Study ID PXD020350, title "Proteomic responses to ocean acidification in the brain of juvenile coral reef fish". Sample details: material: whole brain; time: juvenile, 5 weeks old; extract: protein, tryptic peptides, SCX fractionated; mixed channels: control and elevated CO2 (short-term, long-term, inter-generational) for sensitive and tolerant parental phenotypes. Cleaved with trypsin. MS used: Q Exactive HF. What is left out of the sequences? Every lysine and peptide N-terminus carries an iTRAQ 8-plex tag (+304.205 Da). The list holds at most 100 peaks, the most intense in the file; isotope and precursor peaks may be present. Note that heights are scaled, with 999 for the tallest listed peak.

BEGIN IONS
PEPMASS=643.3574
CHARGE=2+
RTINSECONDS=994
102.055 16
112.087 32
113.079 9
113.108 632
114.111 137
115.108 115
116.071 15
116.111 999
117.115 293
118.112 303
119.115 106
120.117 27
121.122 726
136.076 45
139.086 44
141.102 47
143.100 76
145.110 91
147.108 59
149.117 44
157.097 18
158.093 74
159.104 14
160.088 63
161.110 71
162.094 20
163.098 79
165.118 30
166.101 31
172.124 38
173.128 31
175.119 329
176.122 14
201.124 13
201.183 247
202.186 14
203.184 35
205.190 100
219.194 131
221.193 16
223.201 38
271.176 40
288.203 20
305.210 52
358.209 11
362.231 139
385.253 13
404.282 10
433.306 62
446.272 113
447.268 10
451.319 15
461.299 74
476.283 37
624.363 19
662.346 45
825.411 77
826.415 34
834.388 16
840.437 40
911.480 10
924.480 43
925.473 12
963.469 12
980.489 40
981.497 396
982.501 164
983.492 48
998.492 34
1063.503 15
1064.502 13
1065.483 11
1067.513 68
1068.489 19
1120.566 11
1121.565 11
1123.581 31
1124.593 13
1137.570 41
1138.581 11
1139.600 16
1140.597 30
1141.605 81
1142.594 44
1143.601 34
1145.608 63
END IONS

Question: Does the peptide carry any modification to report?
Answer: No, none.

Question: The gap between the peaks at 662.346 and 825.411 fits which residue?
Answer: The spacing of 163.065 matches tyrosine (Y), whose residue mass is 163.063.

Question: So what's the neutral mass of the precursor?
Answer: The calculation (m/z − 1.00728) × 2 returns 1284.700 Da.

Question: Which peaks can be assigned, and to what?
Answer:
102.055 → immonium E
112.087 → immonium R-NH3
113.108 → reporter
114.111 → reporter
115.108 → reporter
116.111 → reporter
117.115 → reporter
118.112 → reporter
119.115 → reporter
120.117 → reporter
121.122 → reporter
136.076 → immonium Y
158.093 → y(1)-NH3
175.119 → y(1)
176.122 → y(1) isotope
271.176 → y(2)-NH3
288.203 → y(2)
305.210 → intact tag
358.209 → y(3)-NH3
362.231 → b(1)
433.306 → a(2)
446.272 → y(4)
461.299 → b(2)
624.363 → b(3)
662.346 → y(6)
825.411 → y(7)
826.415 → y(7) isotope
840.437 → b(5)
911.480 → b(6)
924.480 → y(8)
980.489 → b(7)-H2O
998.492 → b(7)

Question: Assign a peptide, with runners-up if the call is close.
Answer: GVYSEASLR, almost certain

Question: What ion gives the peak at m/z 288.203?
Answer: For m/z 288.203, the assignment is y(2): the last 2 residues (LR), charge 1+.

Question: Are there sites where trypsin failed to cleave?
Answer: Zero missed sites.

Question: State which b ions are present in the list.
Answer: b1, b2, b3, b5, b6 and b7.